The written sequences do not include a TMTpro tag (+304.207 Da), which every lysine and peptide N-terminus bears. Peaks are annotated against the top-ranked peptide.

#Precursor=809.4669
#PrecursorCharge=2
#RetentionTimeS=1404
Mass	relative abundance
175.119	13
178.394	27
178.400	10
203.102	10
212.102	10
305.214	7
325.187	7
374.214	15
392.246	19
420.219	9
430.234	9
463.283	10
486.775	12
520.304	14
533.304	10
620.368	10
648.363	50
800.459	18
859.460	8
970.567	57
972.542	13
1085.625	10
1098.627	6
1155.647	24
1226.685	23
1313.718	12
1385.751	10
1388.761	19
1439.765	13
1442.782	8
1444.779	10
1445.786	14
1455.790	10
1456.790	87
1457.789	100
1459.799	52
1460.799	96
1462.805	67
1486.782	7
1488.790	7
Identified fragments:
- 175.119: y1
- 420.219: y4
- 533.304: y5
- 970.567: y9
- 1098.627: y10
- 1155.647: y11
- 1226.685: y12
- 392.246: b1
- 463.283: b2
- 520.304: b3
- 648.363: b4
- 859.460: b6
- 972.542: b7
- 1085.625: b8
- 620.368: a4
- 800.459: prec-H2O++
- 325.187: int(PNL)
- 305.214: intact tag
Assignment: SAGQPNLLLSASR - 0.99
Mods: only the fixed ones
Calculated monoisotopic mass: 1616.9171 Da
Matched intensity: 34%
Bond coverage: 9 of 12
Taxon: Saccharomyces cerevisiae
Specificity: one end was not made by the enzyme
Order taken from the database: P5-N6, S10-S12

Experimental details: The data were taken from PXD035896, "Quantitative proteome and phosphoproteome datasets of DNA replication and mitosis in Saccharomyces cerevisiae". Sample source (organism): Saccharomyces cerevisiae. Sample conditions: strain: W303; material: cells; genotype: wild type; medium: YEPD (yeast extract, peptone, glucose); method: TMT isobaric labelling. Cleavage enzyme: trypsin. Precursor fragmentation: HCD.